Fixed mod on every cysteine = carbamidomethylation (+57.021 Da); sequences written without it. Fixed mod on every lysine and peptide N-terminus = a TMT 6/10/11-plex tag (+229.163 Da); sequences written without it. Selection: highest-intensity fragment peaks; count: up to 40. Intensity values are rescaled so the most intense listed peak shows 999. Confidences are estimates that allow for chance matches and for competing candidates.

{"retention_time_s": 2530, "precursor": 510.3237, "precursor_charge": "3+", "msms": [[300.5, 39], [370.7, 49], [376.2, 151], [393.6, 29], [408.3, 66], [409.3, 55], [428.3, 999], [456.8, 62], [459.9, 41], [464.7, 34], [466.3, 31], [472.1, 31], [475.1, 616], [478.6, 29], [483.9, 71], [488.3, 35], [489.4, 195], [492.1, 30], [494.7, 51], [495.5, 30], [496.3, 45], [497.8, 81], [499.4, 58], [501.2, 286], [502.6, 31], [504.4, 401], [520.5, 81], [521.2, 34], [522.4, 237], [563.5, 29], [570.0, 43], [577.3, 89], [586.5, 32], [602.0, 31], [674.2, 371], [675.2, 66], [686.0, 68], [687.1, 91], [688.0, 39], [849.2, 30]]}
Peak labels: 376.2 (y1) | 489.4 (y2) | 674.2 (y4) | 370.7 (b5(2+)) | 428.3 (b6(2+)) | 456.8 (b7(2+)) | 520.5 (b8(2+)) | 577.3 (b9(2+)) | 504.4 (precursor-H2O(3+)) | 675.2 (y4 iso1)
Candidate: RGLALDGQLK
Reliability: 98%
Modifications: only the fixed ones | Chemical formula: C62[13C]8H123N17[15N]2O18 | Calculated mass: 1527.9503 Da | Error: -0.6 ppm | Intensity explained: 51% | Source protein: Beta-arrestin-2 (Arrb2, Q91YI4) | Taxon: Mus musculus | Residues the ladder does not order: R1-L5

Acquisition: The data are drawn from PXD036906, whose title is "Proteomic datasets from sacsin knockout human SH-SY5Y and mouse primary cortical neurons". Organism: Mus musculus. Digestion enzyme: trypsin. Which fragmentation method? CID. The fragment scans are low resolution (about ±0.5 m/z).